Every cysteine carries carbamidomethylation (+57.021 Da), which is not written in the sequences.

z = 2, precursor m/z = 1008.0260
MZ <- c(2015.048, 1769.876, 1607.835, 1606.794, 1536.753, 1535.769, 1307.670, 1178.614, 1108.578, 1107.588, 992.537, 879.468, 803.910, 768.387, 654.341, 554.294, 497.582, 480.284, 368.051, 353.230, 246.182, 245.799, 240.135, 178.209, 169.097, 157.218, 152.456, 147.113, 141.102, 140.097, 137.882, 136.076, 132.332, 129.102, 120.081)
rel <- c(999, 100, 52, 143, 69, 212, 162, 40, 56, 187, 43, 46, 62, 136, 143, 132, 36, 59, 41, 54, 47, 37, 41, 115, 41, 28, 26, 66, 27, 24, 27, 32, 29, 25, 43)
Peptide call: RPVPTAEQLDAELDAYVK
P(correct): 0.99
Mods: none | Calculated monoisotopic mass: 2014.0371 Da | Bond coverage: 10 of 17 | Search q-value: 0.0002 | Species: Trichoplusia ni | Observed mass: 2014.037 Da
Matched peaks: 147.113 -> y(1) | 246.182 -> y(2) | 480.284 -> y(4) | 353.230 -> b(3) | 879.468 -> b(8) | 992.537 -> b(9) | 1107.588 -> b(10) | 554.294 -> b(10)(2+) | 1178.614 -> b(11) | 1307.670 -> b(12) | 654.341 -> b(12)(2+) | 1535.769 -> b(14) | 768.387 -> b(14)(2+) | 1606.794 -> b(15) | 803.910 -> b(15)(2+) | 1769.876 -> b(16) | 129.102 -> y(1)-H2O | 2015.048 -> precursor | 136.076 -> imm(Y)

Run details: Species in the dataset: Spodoptera frugiperda and Trichoplusia ni. Conditions of this sample: strain: High Five; material: cells; extract: tryptic peptides, high pH reversed-phase prefractionated; method: MaxQuant Andromeda peak list, HCD FTMS. Enzyme: trypsin. Multiply charged fragments may be listed at their singly charged m/z, since the data were charge-deconvoluted.